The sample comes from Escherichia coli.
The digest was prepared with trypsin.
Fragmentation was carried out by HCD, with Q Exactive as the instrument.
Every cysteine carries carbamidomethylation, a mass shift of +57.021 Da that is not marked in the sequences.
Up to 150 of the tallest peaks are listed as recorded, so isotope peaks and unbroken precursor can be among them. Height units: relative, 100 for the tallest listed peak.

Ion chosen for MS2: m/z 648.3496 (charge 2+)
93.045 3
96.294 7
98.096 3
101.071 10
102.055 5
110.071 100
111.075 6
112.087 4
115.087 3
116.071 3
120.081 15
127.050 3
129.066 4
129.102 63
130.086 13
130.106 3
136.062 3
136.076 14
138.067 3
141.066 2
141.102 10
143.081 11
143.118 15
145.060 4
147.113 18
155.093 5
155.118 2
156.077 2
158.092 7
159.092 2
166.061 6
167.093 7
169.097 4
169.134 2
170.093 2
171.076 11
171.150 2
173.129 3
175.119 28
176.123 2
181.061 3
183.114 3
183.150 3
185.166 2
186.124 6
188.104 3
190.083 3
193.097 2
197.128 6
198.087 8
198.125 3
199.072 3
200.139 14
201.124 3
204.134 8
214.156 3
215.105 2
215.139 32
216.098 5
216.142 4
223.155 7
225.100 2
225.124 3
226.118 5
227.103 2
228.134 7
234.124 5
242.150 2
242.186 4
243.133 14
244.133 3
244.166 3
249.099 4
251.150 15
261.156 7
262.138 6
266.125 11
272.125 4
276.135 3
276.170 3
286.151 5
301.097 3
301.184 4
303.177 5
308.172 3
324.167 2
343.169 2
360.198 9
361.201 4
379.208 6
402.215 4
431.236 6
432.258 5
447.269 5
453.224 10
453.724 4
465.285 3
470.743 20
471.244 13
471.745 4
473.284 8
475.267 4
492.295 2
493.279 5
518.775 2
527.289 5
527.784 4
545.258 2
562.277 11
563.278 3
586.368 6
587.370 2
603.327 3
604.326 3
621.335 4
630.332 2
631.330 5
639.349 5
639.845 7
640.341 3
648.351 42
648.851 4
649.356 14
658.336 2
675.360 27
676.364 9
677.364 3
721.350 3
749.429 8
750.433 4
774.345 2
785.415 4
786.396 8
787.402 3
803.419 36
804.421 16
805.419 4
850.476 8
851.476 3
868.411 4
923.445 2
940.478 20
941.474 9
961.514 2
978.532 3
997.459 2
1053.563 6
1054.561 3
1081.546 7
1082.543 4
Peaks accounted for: 175.119: y1+ +R, 303.177: y2+ +Q, 431.236: y3+ +Q, 562.277: y4+ +M, 675.360: y5+ +L, 803.419: y6+ +Q, 402.215: y6++, 940.478: y7+ +H, 470.743: y7++, 1053.563: y8+ +L, 527.289: y8++, 243.133: b2+ +EI, 493.279: b4+ +LH, 621.335: b5+ +Q, 158.092: y1-NH3+, 286.151: y2-NH3+, 658.336: y5-NH3+, 786.396: y6-NH3+, 923.445: y7-NH3+, 518.775: y8-NH3++, 225.124: b2-H2O+, 475.267: b4-H2O+, 603.327: b5-H2O+, 102.055: a1+, 215.139: a2+, 465.285: a4+, 648.351: p++, 214.156: internal QL-CO, 223.155: internal LH-CO, 242.150: internal QL, 251.150: internal LH, 266.125: internal HQ, 379.208: internal LHQ, 492.295: internal ILHQ, 101.071: imm. Q, 110.071: imm. H, 112.087: imm. R-NH3, 111.075: imm. H 13C, 176.123: y1+ 13C, 216.142: a2+ 13C, 471.244: y7++ 13C, 471.745: y7++ 13C2, 563.278: y4+ 13C, 648.851: p++ 13C, 676.364: y5+ 13C, 677.364: y5+ 13C2, 787.402: y6-NH3+ 13C, 804.421: y6+ 13C, 805.419: y6+ 13C2, 941.474: y7+ 13C, 1054.561: y8+ 13C
Best hit: EILHQLMQQR 0.99
Explained intensity: 50%
Backbone bonds with an ion: 8 of 9
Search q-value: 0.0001
From protein: Soluble lytic murein transglycosylase (slt, P0AGC4)
Measured neutral mass: 1294.685 Da